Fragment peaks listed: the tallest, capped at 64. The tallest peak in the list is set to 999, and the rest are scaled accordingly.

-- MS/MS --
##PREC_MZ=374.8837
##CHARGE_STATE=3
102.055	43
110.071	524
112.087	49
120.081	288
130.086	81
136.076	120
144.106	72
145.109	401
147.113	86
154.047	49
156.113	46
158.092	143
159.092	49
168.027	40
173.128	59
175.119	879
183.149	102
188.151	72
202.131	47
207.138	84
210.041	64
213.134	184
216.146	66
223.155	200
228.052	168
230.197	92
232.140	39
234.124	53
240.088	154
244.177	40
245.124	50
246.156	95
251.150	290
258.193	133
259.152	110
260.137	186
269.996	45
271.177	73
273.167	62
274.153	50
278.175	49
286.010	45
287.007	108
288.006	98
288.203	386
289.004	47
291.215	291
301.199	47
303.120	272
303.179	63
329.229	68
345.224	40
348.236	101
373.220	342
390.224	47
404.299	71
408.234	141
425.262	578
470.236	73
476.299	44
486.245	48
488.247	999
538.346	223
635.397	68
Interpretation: [iTRAQ4plex]-LDDPLHLR [very strong, 99%]
Modified residues: an iTRAQ 4-plex tag on the N-terminus
Calculated mass: 1121.6315 Da
Matched intensity: 60%
Cleavages seen: 7 of 7
From protein: Huntingtin-interacting protein 1-related protein (Hip1r, Q9JKY5)
Observed mass: 1121.629 Da
Order not fixed by the main ion series: none
Assigned peaks: 110.071 imm. H, 112.087 imm. R-NH3, 145.109 tag ion, 158.092 y1-NH3, 175.119 y1, 213.134 y3²⁺, 223.155 internal LH-CO, 230.197 a1, 251.150 internal LH, 258.193 b1, 271.177 y2-NH3, 288.203 y2, 345.224 a2, 373.220 b2, 408.234 y3-NH3, 425.262 y3, 470.236 b3-H2O, 488.247 b3, 538.346 y4, 635.397 y5

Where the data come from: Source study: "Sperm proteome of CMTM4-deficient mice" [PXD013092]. Organism: Mus musculus. Conditions of this sample: material: sperm; itraq mix: Cmtm4 knockout and wild type. The peptides come from proteins digested with trypsin. Data acquired on Q Exactive.